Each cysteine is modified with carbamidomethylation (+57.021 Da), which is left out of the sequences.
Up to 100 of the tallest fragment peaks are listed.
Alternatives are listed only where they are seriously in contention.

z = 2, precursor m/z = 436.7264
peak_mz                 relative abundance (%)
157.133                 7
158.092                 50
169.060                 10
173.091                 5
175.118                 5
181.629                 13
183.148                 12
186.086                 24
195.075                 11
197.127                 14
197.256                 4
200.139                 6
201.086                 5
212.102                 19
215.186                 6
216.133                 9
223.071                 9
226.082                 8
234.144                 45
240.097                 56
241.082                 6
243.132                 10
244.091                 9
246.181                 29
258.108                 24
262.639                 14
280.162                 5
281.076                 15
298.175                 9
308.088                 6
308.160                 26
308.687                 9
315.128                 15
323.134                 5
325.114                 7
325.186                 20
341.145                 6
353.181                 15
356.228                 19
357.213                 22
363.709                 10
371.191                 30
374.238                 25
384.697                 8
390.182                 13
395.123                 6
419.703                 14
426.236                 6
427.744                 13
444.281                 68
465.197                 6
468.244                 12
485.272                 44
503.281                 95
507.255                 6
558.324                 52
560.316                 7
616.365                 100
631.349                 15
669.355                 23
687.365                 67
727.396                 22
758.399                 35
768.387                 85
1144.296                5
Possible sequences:
1. NAENPISK - 99%
Modifications: none | Matched intensity: 35% | Bond coverage: 5 of 7 | Precursor neutral mass: 871.438 Da | Order not fixed by the main ion series: P5-I6, S7-K8
Peak annotations: a2 158.092, b2-NH3 169.060, b2 186.086, y2-H2O 216.133, y2 234.144, int(PIS-H2O) 280.162, int(PIS) 298.175, b3 315.128, int(ENP-H2O) 323.134, int(NPI) 325.186, int(ENP) 341.145, y7-NH3(2+) 371.191, y4 444.281, y5 558.324, y6-H2O 669.355, y6 687.365, y7 758.399

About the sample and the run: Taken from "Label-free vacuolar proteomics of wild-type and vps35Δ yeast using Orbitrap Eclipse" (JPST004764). Species: Saccharomyces cerevisiae. Sample details: strain: BY4741; material: isolated vacuoles; genotype: vps35 deletion; time: stationary phase. The digesting enzyme was trypsin. Mass spectrometer: Orbitrap Eclipse. Fragmentation method: HCD.